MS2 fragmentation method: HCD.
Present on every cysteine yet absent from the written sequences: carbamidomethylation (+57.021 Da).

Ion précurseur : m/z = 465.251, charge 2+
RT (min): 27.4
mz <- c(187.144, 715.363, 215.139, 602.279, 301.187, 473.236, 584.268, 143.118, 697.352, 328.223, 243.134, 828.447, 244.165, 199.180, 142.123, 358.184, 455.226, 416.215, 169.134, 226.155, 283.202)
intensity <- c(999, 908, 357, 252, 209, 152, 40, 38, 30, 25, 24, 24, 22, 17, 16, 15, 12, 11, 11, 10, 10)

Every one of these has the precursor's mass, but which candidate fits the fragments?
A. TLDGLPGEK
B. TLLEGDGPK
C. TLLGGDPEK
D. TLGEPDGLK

Answer: B
Count the b and y ions that match: 4 for A, 10 for B, 6 for C and 4 for D.

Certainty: 99%
Peak labels: 187.144 (a2), 215.139 (b2), 226.155 (y2-H2O), 243.134 (int LE), 244.165 (y2), 301.187 (y3), 328.223 (b3), 358.184 (y7++), 416.215 (y4), 455.226 (y5-H2O), 473.236 (y5), 584.268 (y6-H2O), 602.279 (y6), 697.352 (y7-H2O), 715.363 (y7), 828.447 (y8)